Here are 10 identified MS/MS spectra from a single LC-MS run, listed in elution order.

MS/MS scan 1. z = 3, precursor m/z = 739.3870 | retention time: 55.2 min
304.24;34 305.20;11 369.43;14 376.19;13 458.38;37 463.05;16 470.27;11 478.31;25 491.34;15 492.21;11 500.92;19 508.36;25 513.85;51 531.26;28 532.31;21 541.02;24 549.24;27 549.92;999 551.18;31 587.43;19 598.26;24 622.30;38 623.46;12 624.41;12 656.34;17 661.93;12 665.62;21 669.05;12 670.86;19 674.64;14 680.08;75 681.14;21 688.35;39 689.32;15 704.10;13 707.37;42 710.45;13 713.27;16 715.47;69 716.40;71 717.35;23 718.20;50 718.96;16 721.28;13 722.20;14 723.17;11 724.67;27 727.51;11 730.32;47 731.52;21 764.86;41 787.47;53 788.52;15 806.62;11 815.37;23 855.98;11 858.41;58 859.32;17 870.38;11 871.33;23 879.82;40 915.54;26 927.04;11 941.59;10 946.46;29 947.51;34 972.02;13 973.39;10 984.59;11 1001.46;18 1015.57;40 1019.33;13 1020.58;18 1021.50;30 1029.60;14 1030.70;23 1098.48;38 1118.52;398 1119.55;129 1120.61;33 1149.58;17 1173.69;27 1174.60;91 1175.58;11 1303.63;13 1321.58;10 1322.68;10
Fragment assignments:
* 458.38 = y4
* 688.35 = y6 +TE
* 787.47 = y7 +V
* 1118.52 = y10 +PYA
* 1098.48 = b7
* 549.92 = b7++
* 598.26 = b8++ +P
* 715.47 = b10++ +YA
* 764.86 = b11++ +V
* 879.82 = b13++ +TE
* 915.54 = b14++ +A
* 689.32 = y6 isotope
* 788.52 = y7 isotope
* 1119.55 = y10 isotope
Possible identities:
1. [+229.1629]-RPSANC[+125.0477]DPYAVTEAIVR	0.99
Formula: C93[13C]4H155N26[15N]O30S
Order not fixed by the main ion series: R1-D7, Y9-A10, T12-E13, I15-R17

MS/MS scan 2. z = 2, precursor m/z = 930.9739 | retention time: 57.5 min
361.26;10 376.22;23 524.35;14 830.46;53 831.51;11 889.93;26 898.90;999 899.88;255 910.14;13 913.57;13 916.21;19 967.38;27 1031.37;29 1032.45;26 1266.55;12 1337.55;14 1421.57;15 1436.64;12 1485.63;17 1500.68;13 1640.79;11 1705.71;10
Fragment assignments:
* 376.22 = y1 +K[+229.1629]
* 830.46 = y4 +C[+125.0477]LI
* 1500.68 = y10
* 1031.37 = b7
* 1485.63 = b10 +C[+125.0477]LI
* 831.51 = y4 isotope
Possible identities:
1. [+229.1629]-MYASM[+15.9949]SDC[+125.0477]LIK[+229.1629]	0.90
Formula: C75[13C]8H135N15[15N]2O24S3
Protein's organism: Mus musculus
Order not fixed by the main ion series: Y2-D7, C8-I10

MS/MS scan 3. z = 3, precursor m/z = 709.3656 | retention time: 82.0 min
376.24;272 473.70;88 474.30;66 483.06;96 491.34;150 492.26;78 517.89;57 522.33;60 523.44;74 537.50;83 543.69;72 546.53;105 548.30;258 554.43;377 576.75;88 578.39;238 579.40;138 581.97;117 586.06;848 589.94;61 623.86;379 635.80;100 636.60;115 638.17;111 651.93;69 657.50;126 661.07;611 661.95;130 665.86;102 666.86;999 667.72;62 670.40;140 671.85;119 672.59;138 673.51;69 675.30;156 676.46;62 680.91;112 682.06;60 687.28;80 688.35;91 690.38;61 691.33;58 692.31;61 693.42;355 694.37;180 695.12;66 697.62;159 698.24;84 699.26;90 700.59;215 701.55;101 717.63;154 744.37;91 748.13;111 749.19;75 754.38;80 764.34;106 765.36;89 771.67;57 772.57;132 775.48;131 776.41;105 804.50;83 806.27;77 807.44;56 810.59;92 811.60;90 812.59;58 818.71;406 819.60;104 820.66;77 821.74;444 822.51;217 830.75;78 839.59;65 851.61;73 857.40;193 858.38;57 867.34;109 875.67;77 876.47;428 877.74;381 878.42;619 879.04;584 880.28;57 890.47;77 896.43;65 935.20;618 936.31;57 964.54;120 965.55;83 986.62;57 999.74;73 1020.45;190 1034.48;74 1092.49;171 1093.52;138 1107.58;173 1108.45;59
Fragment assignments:
* 376.24 = y1 +K[+229.1629]
* 491.34 = y2 +D
* 578.39 = y3 +S
* 693.42 = y4 +D
* 1034.48 = y6 +C[+125.0477]L
* 517.89 = y6++
* 581.97 = y7++ +Q
* 522.33 = b2 +[+229.1629]-EY
* 764.34 = b4 +LE
* 851.61 = b5 +S
* 964.54 = b6 +L
* 483.06 = b6++
* 1092.49 = b7 +Q
* 661.07 = b8++ +C[+125.0477]
* 717.63 = b9++ +L
* 818.71 = b11++ +DS
* 694.37 = y4 isotope
* 965.55 = b6 isotope
* 1093.52 = b7 isotope
Possible identities:
1. [+229.1629]-EYLESLQC[+125.0477]LDSDK[+229.1629]	0.90
Formula: C87[13C]8H150N18[15N]2O32S
Protein's organism: Mus musculus
Order not fixed by the main ion series: E1-Y2, L3-E4

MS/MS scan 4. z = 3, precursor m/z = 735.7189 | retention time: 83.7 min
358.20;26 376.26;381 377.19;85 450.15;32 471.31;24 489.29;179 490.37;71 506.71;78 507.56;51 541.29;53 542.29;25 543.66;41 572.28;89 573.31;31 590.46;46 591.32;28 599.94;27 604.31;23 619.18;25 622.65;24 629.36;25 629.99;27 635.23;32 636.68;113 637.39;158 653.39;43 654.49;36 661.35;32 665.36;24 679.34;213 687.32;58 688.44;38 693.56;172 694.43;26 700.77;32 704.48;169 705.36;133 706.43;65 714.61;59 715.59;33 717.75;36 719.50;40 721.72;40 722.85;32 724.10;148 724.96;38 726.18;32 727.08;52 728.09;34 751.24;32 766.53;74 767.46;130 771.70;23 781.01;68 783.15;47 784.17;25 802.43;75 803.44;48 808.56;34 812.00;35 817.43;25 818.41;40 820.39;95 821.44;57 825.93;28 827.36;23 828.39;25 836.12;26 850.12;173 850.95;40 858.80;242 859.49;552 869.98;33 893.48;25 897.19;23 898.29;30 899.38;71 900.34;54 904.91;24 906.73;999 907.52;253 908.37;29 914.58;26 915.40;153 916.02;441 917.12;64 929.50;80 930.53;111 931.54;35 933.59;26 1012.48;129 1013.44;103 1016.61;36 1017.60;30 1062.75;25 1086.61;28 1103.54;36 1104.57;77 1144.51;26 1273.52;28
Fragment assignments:
* 376.26 = y1 +K[+229.1629]
* 489.29 = y2 +L
* 705.36 = y4 +DT
* 820.39 = y5 +D
* 933.59 = y6 +L
* 828.39 = b5
* 899.38 = b6 +A
* 1012.48 = b7 +I
* 636.68 = b9++ +ME
* 693.56 = b10++ +L
* 858.80 = b13++ +DDT
* 471.31 = y2-H2O
* 687.32 = y4-H2O
* 802.43 = y5-H2O
* 850.12 = b13-H2O++
* 906.73 = b14-H2O++
* 572.28 = b8++ or y3-H2O
* 915.40 = b14++ or y6-H2O
* 377.19 = y1 isotope
* 490.37 = y2 isotope
* 706.43 = y4 isotope
* 821.44 = y5 isotope
* 1013.44 = b7 isotope
Possible identities:
1. [+229.1629]-C[+125.0477]GNQAAIMELDDTLK[+229.1629]	0.99
Formula: C88[13C]8H159N21[15N]2O31S2
Order not fixed by the main ion series: C1-A5, M8-E9, D12-T13

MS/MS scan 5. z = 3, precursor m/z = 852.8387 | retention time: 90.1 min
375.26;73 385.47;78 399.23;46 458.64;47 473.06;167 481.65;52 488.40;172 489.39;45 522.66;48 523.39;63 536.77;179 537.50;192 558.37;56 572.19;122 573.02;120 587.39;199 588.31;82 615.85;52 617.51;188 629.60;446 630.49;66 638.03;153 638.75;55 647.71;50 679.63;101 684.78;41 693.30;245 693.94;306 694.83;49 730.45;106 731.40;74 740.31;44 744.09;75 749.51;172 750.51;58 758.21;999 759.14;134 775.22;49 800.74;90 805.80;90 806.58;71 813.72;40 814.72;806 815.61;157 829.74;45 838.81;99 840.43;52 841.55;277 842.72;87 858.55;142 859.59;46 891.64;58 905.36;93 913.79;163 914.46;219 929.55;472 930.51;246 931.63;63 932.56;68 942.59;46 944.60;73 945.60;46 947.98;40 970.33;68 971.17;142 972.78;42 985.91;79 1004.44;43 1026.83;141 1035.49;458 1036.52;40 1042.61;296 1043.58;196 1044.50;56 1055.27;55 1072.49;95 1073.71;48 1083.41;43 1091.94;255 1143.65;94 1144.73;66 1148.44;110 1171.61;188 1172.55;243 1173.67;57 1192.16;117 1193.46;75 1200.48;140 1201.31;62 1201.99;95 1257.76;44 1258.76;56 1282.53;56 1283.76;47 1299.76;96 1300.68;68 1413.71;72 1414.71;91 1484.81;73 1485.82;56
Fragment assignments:
* 375.26 = y3 +ISR
* 488.40 = y4 +L
* 730.45 = y6 +LE
* 858.55 = y7 +Q
* 929.55 = y8 +A
* 1042.61 = y9 +L
* 1171.61 = y10 +E
* 1299.76 = y11 +Q
* 1413.71 = y12 +N
* 1484.81 = y13 +A
* 587.39 = b1 +[+229.1629]-K[+229.1629]
* 944.60 = b4 +PIF
* 473.06 = b4++
* 536.77 = b5++ +Q
* 1143.65 = b6 +A
* 1257.76 = b7 +N
* 629.60 = b7++
* 758.21 = b9++ +QE
* 814.72 = b10++ +L
* 914.46 = b12++ +AQ
* 1035.49 = b14++ +LE
* 1091.94 = b15++ +L
* 1148.44 = b16++ +I
* 1192.16 = b17++ +S
* 489.39 = y4 isotope
* 588.31 = b1 isotope
* 859.59 = y7 isotope
* 930.51 = y8 isotope
* 945.60 = b4 isotope
* 1043.58 = y9 isotope
* 1144.73 = b6 isotope
* 1300.68 = y11 isotope
* 1485.82 = y13 isotope
Possible identities:
1. [+229.1629]-K[+229.1629]PIFQANQELAQLELISR	0.99
Formula: C110[13C]8H196N28[15N]2O32
Protein's organism: Mus musculus
Order not fixed by the main ion series: P2-F4, L13-E14

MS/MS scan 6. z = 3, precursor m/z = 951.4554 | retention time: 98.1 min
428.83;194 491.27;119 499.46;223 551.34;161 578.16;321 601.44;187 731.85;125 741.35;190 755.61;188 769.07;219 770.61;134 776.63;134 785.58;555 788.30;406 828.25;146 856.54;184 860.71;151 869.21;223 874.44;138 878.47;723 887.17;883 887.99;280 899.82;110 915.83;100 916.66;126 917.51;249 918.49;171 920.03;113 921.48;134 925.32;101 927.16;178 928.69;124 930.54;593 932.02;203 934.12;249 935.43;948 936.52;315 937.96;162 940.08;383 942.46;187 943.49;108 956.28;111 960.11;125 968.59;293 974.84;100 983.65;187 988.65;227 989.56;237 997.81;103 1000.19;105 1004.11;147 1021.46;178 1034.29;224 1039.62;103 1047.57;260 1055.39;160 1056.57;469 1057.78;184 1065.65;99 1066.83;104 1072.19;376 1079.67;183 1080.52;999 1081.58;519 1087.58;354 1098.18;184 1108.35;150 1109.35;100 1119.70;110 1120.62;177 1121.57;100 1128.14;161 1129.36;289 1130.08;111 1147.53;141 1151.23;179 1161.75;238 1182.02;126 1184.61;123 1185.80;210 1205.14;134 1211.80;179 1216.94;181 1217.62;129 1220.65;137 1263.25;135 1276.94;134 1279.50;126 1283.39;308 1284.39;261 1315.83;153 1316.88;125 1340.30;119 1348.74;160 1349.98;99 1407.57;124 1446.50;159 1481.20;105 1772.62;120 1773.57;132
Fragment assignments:
* 491.27 = y4
* 578.16 = y5 +S
* 741.35 = y6 +Y
* 828.25 = y7 +S
* 942.46 = y8 +N
* 1055.39 = y9 +L
* 1283.39 = y10 +C[+125.0477]
* 1446.50 = y11 +Y
* 788.30 = y12++ +Q
* 1772.62 = y14 +PT
* 887.17 = y14++
* 968.59 = y15++ +Y
* 499.46 = b3 +[+229.1629]-GVI
* 917.51 = b7
* 1080.52 = b8 +Y
* 785.58 = b12++
* 1056.57 = b16++
* 925.32 = y8-NH3
* 1004.11 = b15-H2O++
* 918.49 = b7 isotope
* 943.49 = y8 isotope
* 1081.58 = b8 isotope
* 1284.39 = y10 isotope
* 1773.57 = y14 isotope
Possible identities:
1. [+229.1629]-GVIPSSFYPTQYC[+125.0477]LNSYSDNSR	0.99
Formula: C124[13C]4H187N30[15N]O41S
Protein's organism: Mus musculus
Order not fixed by the main ion series: G1-I3, P4-F7, P9-T10, D19-R22

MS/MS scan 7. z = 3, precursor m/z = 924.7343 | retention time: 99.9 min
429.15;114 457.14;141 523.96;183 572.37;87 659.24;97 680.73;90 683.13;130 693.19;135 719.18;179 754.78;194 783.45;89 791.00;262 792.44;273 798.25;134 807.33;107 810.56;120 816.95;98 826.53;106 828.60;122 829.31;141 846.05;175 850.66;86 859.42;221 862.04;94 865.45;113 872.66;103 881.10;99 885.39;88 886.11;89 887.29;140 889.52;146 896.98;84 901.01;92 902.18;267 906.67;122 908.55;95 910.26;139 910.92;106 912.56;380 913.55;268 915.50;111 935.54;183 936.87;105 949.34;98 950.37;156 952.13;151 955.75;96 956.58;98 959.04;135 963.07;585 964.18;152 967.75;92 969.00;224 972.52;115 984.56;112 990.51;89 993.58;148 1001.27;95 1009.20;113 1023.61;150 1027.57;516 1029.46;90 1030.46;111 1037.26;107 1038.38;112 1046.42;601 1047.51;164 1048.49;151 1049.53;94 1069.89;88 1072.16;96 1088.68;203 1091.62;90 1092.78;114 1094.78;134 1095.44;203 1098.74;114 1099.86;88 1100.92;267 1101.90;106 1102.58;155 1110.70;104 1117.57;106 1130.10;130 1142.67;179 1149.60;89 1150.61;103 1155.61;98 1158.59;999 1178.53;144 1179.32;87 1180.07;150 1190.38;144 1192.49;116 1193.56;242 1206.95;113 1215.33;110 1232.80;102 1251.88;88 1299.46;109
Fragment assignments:
* 1046.42 = y8
* 1193.56 = y9 +F
* 791.00 = y14++
* 826.53 = y15++ +A
* 963.07 = y18++ +TGD
* 1027.57 = y19++ +E
* 1100.92 = y20++ +F
* 1158.59 = y21++ +D
* 457.14 = b4
* 719.18 = b6 +DF
* 1192.49 = b11
* 1299.46 = b24++
* 912.56 = y17++ or b18++
* 949.34 = y7 or b8
* 1047.51 = y8 isotope
Possible identities:
1. [+42.0106]-ADDLDFETGDAGASATFPM[+15.9949]QC[+125.0477]SALR	0.90
Formula: C116H174N30O45S2
Order not fixed by the main ion series: A1-L4, T8-D10, G12-T16, P18-L24

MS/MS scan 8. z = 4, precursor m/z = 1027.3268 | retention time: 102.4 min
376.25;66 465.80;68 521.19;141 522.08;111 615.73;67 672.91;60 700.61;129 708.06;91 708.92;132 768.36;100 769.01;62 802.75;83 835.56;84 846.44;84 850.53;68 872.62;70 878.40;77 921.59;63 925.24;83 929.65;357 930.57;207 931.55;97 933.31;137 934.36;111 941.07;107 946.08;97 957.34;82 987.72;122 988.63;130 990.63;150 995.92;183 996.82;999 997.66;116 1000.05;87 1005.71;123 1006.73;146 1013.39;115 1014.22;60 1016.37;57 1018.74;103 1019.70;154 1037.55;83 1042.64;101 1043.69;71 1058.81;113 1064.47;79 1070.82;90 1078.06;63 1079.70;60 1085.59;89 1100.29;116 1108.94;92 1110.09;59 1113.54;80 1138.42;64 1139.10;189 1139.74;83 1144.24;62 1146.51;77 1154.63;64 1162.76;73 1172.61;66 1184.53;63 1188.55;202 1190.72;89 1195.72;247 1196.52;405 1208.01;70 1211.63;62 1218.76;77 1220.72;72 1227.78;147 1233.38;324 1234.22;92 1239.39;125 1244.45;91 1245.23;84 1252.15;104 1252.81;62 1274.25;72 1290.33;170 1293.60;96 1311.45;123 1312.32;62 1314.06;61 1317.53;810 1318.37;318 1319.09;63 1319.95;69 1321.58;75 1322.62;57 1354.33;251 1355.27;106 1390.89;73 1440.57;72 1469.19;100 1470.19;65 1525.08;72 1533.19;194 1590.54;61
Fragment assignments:
* 376.25 = y1 +K[+229.1629]
* 929.65 = y4 +PVK[+229.1629]
* 1042.64 = y5 +L
* 1227.78 = y7 +GQ
* 700.61 = y9++ +AT
* 1139.10 = y14++
* 1195.72 = y15++ +I
* 1252.15 = y16++ +L
* 1058.81 = y22+++
* 521.19 = b2 +[+229.1629]-YQ
* 846.44 = b4 +PC[+125.0477]
* 933.31 = b5 +S
* 1233.38 = b16++
* 1354.33 = b18++ +LE
* 1469.19 = b21++ +ATG
* 1533.19 = b22++ +Q
* 1244.45 = b26+++
* 1013.39 = b6-NH3
* 930.57 = y4 isotope
* 1014.22 = b6-NH3 isotope
* 1043.69 = y5 isotope
Possible identities:
1. [+229.1629]-YQPC[+125.0477]SPSTQEELINK[+229.1629]YLEATGQLPVK[+229.1629]K[+229.1629]	0.99
Formula: C174[13C]16H305N39[15N]4O54S
Protein's organism: Mus musculus
Order not fixed by the main ion series: Y1-Q2, P3-C4, P6-E11, N14-Y16, L17-E18, A19-T20, P24-K26

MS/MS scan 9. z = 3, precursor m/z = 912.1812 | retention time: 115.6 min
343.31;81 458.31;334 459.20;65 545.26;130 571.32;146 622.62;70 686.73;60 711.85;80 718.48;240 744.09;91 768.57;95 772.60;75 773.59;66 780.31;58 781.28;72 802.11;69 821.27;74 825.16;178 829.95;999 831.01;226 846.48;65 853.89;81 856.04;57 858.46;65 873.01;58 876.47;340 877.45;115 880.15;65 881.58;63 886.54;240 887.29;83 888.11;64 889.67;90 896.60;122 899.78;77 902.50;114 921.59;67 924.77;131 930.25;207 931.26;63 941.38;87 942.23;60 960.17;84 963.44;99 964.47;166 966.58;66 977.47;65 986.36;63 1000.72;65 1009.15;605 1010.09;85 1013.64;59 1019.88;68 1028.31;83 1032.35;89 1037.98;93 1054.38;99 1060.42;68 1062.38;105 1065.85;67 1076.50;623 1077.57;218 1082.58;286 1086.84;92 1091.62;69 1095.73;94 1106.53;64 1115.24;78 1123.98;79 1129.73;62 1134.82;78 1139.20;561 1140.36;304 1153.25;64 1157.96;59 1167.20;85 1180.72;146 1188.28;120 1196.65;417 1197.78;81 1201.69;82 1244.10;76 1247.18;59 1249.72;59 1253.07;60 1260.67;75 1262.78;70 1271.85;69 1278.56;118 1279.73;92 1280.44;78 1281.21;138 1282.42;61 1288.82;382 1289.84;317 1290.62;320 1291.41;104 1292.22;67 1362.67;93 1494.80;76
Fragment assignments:
* 545.26 = y5
* 876.47 = y8 +PFS
* 963.44 = y9 +S
* 1076.50 = y10 +L
* 1362.67 = y13 +NGD
* 1009.15 = y17++
* 1082.58 = y18++ +F
* 1139.20 = y19++ +I
* 1196.65 = y20++ +D
* 343.31 = b1 +[+229.1629]-I
* 458.31 = b2 +D
* 571.32 = b3 +I
* 718.48 = b4 +F
* 886.54 = b6 +PA
* 744.09 = b9++ +K[+229.1629]EN
* 772.60 = b10++ +G
* 829.95 = b11++ +D
* 930.25 = b13++ +LS
* 1095.73 = b16++ +PFS
* 1180.72 = b18++ +GI
* 459.20 = b2 isotope
* 877.45 = y8 isotope
* 1077.57 = y10 isotope
Possible identities:
1. [+229.1629]-IDIFPAK[+229.1629]ENGDLSPFSGISLR	0.99
Formula: C119[13C]8H202N28[15N]2O36
Protein's organism: Mus musculus
Order not fixed by the main ion series: P5-A6, K7-E8, P14-S16, G17-I18, S19-R21

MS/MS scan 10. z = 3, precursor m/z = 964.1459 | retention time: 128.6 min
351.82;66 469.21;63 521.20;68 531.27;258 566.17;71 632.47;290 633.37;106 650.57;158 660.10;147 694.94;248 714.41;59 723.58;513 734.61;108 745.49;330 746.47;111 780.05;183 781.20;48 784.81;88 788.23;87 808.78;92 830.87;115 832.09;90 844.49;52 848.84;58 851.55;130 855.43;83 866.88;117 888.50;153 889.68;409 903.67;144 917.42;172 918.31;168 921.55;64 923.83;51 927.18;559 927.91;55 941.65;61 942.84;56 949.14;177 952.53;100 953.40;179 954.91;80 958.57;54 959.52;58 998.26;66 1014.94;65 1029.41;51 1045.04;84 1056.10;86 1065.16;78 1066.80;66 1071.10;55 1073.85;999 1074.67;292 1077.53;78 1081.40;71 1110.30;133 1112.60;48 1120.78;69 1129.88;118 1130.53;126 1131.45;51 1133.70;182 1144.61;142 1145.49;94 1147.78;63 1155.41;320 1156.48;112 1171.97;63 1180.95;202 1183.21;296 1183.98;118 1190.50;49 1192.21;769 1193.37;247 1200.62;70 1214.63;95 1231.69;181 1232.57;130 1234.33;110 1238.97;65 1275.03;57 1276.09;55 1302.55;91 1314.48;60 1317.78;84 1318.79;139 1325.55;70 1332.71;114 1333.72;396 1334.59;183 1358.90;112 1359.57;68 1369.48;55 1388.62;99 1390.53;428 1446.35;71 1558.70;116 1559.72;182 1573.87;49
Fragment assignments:
* 531.27 = y4
* 632.47 = y5 +T
* 745.49 = y6 +L
* 844.49 = y7 +V
* 1144.61 = y10 +DAN
* 1231.69 = y11 +S
* 1332.71 = y12 +T
* 723.58 = y13++ +I
* 1573.87 = y15 +AG
* 903.67 = b6
* 1317.78 = b9 +C[+125.0477]SV
* 1388.62 = b10 +A
* 1558.70 = b12 +GI
* 780.05 = b12++
* 830.87 = b13++ +T
* 1073.85 = b18++
* 1130.53 = b19++ +L
* 1180.95 = b20++ +T
* 1302.55 = b22++ +NE
* 1358.90 = b23++ +L
* 941.65 = y8-NH3
* 1214.63 = y11-NH3
* 1200.62 = b8-H2O
* 633.37 = y5 isotope
* 746.47 = y6 isotope
* 1145.49 = y10 isotope
* 1232.57 = y11 isotope
Possible identities:
1. [+229.1629]-LNEDMAC[+125.0477]SVAGITSDANVLTNELR	0.99
Formula: C117[13C]4H201N32[15N]O44S2
Protein's organism: Mus musculus
Order not fixed by the main ion series: L1-A6, C7-V9, D15-N17, N21-E22

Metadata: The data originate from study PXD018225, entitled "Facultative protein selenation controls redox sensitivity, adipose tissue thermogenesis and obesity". The sample derives from Mus musculus. Digestion protease: trypsin. Instrument: LTQ Orbitrap Velos, CID. The fragment scans are low resolution (about ±0.5 m/z).